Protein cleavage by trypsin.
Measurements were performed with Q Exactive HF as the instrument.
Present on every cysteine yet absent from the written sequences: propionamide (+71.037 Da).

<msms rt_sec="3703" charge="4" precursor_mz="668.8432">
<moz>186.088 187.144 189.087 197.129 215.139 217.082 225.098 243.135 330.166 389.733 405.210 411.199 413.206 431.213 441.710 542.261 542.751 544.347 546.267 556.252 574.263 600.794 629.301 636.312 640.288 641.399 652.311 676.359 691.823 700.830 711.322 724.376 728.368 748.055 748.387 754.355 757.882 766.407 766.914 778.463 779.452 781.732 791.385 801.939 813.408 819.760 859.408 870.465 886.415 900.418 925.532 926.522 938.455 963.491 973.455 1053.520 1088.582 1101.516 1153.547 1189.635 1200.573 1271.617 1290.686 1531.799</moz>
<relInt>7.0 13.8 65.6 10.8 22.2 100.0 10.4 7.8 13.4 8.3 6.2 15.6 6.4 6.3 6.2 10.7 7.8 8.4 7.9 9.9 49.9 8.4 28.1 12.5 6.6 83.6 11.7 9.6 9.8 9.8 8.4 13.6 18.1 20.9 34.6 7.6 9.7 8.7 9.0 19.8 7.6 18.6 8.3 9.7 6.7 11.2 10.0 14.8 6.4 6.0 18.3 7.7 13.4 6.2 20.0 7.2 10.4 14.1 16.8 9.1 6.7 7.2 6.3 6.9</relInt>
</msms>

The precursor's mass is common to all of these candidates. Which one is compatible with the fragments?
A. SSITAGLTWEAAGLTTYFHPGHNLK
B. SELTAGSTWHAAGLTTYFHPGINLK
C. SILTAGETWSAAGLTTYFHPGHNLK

Best fit: B
b and y ions matched in the spectrum: 1 for A, 20 for B and 1 for C.

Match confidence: 99%
Peak identities: 544.347: y5, 641.399: y6, 778.463: y7, 389.733: y7++, 925.532: y8, 1088.582: y9, 1189.635: y10, 1290.686: y11, 1531.799: y14, 766.407: y14++, 801.939: y15++, 870.465: y16++, 963.491: y17++, 676.359: y18+++, 724.376: y20+++, 748.055: y21+++, 781.732: y22+++, 217.082: b2, 330.166: b3, 431.213: b4, 413.206: b4-H2O, 189.087: a2, 187.144: internal LT-CO, 197.129: internal LT-H2O, 215.139: internal LT, 243.135: internal EL, 748.387: y21+++ 13C, 766.914: y14++ 13C